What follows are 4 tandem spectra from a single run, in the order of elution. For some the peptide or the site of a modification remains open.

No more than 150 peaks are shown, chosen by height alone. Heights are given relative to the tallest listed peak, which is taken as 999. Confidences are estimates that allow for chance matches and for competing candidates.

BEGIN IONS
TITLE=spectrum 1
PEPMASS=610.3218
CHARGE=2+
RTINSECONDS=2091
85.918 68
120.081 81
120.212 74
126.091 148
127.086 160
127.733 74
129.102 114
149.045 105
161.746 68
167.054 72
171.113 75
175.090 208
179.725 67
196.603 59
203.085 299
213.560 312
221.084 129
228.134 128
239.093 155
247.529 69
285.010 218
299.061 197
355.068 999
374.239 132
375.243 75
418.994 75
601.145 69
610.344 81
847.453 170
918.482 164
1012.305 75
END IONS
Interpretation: AMVASGSELGK[Acetyl]K
Confidence in the match: good
Formula: C51H90N14O18S
Fragment matches:
126.091 → immonium K(ac)-NH3
129.102 → y1-H2O
175.090 → a2
203.085 → b2
374.239 → y3
847.453 → y8
918.482 → y9

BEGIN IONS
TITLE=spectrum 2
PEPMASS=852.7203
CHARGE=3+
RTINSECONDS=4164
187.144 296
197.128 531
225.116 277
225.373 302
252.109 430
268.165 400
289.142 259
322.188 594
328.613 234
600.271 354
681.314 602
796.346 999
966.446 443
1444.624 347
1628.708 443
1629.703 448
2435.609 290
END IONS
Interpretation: LTALDYHNPSGFNC[Carbamidomethyl]K[Acetyl]DETEFR
Confidence in the match: good
Formula: C111H162N30O38S
Fragment matches:
187.144 → a2
197.128 → b2-H2O
252.109 → int HN
268.165 → b3-H2O
322.188 → y2
681.314 → y5
796.346 → y6
966.446 → y7
1444.624 → y11
1628.708 → y13
1629.703 → y13 iso1

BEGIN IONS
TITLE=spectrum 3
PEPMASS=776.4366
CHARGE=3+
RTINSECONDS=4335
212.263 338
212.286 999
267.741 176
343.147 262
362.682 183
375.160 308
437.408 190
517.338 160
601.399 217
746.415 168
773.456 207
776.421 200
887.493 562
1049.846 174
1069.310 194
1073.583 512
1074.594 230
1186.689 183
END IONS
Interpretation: KVAGMAKPNMIISVNGDLVTIR
Confidence in the match: tentative
Fragment matches:
601.399 → y5
773.456 → y7
887.493 → y8
1073.583 → y10
1074.594 → y10 iso1
1186.689 → y11

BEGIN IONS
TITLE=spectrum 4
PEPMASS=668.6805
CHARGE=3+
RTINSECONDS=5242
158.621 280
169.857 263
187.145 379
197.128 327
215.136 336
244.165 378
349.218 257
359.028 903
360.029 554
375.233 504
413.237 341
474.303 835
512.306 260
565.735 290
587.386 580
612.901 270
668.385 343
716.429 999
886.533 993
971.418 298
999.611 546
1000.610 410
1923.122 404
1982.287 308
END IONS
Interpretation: C[Carbamidomethyl]KEENC[Carbamidomethyl]AILK[Acetyl]ELVSLR
Confidence in the match: good
Formula: C84H146N24O28S2
Fragment matches:
375.233 → y3
413.237 → int LK[Acetyl]E
474.303 → y4
512.306 → int K[Acetyl]ELV
587.386 → y5
716.429 → y6
886.533 → y7
999.611 → y8
1000.610 → y8 iso1

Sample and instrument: The sample was prepared from Mus musculus. The study follows how protein lysine acetylation changes during differentiation of mouse 3T3-L1 preadipocytes into mature adipocytes. Cells were sampled at the start of differentiation (day 0), an intermediate stage (day 5) and a terminal stage (day 10) in triplicate, and acetylated peptides were enriched and quantified label-free. Conditions of this sample: strain: 3T3-L1; material: differentiating adipocyte cells; extract: acetyl-lysine peptide immunoaffinity enrichment. Cleavage enzyme: trypsin. The peptides were measured on Q Exactive HF.